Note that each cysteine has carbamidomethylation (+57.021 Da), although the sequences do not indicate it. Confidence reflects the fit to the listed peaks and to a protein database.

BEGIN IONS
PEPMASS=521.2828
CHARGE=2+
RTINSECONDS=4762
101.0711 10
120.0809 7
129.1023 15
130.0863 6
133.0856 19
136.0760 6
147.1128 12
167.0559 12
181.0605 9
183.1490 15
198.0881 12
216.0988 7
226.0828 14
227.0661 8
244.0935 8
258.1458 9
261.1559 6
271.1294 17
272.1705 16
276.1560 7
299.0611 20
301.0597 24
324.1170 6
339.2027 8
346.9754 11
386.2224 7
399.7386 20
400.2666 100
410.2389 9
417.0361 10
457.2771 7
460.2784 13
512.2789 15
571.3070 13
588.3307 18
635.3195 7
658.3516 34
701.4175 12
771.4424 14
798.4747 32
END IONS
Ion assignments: 147.11 y_1; 276.16 y_2; 460.28 y_4; 588.33 y_5; 701.42 y_6; 798.47 y_7; 399.74 y_7^2; 244.09 b_2; 129.10 y_1-18; 130.09 y_1-17; 258.15 y_2-18; 571.31 y_5-17; 226.08 b_2-18; 227.07 b_2-17; 324.12 b_3-17; 635.32 b_6-18; 101.07 a_1; 216.10 a_2; 512.28 precursor-18^2; 339.20 internal PIQ; 410.24 internal PIQA
Peptide: QDPIQALEK
Probability: 99%
Could also be: none
Mods: none | Molecular formula: C45H76N12O16 | Mass error: +0.8 ppm | Intensity explained: 42% | Bonds covered: 6 of 8 | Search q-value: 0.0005 | Protein: Small ribosomal subunit protein uS7m (RSM7, P47150) | Organism: Saccharomyces cerevisiae | Observed mass: 1040.551 Da | Order not fixed by the main ion series: Q1-D2, A6-L7

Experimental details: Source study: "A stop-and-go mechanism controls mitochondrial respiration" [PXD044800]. Sample organism: Saccharomyces cerevisiae. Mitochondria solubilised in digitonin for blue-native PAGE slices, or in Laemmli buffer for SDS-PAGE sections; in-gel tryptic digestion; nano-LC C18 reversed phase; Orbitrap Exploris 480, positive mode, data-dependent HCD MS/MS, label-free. Sample conditions: material: mitochondria. Digestion of the proteins employed trypsin. Measured on Orbitrap Exploris 480.